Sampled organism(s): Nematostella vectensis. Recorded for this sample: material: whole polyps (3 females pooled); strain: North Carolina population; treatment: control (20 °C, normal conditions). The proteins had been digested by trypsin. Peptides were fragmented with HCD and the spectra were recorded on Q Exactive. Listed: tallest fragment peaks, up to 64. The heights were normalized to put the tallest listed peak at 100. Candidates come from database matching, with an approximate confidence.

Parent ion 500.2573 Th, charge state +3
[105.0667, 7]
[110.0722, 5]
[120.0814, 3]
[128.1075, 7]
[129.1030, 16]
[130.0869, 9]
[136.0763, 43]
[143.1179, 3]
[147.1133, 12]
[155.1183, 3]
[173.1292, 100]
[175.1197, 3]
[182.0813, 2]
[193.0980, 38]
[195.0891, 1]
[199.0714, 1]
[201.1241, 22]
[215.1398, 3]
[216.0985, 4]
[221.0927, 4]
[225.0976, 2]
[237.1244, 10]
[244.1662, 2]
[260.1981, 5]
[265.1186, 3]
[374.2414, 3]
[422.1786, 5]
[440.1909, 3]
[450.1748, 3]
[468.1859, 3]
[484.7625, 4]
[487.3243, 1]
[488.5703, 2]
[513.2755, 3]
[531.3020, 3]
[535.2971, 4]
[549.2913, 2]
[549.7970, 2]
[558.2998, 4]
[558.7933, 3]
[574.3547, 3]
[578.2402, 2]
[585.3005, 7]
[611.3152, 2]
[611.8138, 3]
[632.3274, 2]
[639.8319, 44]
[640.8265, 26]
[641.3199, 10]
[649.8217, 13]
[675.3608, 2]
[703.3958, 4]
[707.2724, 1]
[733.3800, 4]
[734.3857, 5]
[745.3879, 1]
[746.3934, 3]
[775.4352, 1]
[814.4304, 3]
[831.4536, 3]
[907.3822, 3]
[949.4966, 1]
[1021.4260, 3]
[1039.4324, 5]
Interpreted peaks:
m/z 110.0722: H immonium
m/z 129.1030: y1-H2O
m/z 130.0869: y1-NH3
m/z 147.1133: y1
m/z 173.1292: a2
m/z 195.0891: internal GH
m/z 201.1241: b2
m/z 244.1662: y4^2
m/z 260.1981: y2
m/z 374.2414: y3
m/z 484.7625: y8^2
m/z 487.3243: y4
m/z 513.2755: y9^2
m/z 574.3547: y5
m/z 585.3005: y11^2
m/z 649.8217: y12^2
m/z 703.3958: y6
m/z 814.4304: y7-NH3
m/z 831.4536: y7
Shortlist: {"TVEGSGHQESLNIK": "very high, 99%"}
Modified residues: none | Chemical formula: C62H103N19O24 | Theoretical neutral mass: 1497.7423 Da | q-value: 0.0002 | Protein match: SH3 domain-containing protein (NEMVEDRAFT_v1g79346, A7RF47) | Protein's organism: Nematostella vectensis